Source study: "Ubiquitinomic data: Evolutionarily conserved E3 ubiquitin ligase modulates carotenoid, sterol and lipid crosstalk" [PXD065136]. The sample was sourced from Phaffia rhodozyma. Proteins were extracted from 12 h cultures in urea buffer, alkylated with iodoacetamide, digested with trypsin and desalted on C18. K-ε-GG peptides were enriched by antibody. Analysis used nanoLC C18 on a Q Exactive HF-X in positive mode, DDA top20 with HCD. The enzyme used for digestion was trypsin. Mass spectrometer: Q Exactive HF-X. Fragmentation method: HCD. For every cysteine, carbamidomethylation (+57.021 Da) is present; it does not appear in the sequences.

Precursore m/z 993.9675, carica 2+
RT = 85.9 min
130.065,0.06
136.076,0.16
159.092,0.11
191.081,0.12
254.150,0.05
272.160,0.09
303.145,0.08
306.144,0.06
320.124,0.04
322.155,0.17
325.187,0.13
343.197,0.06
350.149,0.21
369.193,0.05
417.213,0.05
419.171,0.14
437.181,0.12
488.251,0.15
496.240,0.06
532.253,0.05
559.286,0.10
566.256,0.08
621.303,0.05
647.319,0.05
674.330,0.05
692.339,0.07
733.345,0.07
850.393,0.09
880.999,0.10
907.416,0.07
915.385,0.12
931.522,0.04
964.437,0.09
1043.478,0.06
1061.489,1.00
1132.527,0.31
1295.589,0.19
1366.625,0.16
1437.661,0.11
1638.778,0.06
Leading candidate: YWSLAAYAPGGPQESFDK
Confidence: almost certain
Modified residues: none; Formula: C93H127N21O28; Calculated monoisotopic mass: 1985.9159 Da; Share of listed intensity explained: 75%; Cleavages seen: 11 of 17; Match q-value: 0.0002; Protein match: Phosphoribosylaminoimidazole-succinocarboxamide synthase (A0A0F7SQB5); Residues: 250-267
Ions assigned: 496.240 -> y4+ | 850.393 -> y7+ | 907.416 -> y8+ | 964.437 -> y9+ | 1061.489 -> y10+ | 1132.527 -> y11+ | 1295.589 -> y12+ | 1366.625 -> y13+ | 1437.661 -> y14+ | 350.149 -> b2+ | 437.181 -> b3+ | 621.303 -> b5+ | 692.339 -> b6+ | 1043.478 -> y10-H2O+ | 419.171 -> b3-H2O+ | 532.253 -> b4-H2O+ | 674.330 -> b6-H2O+ | 322.155 -> a2+ | 254.150 -> int. SLA-H2O | 272.160 -> int. SLA | 306.144 -> int. AAY | 343.197 -> int. SLAA | 566.256 -> int. PGGPQE | 136.076 -> imm(Y) | 159.092 -> imm(W)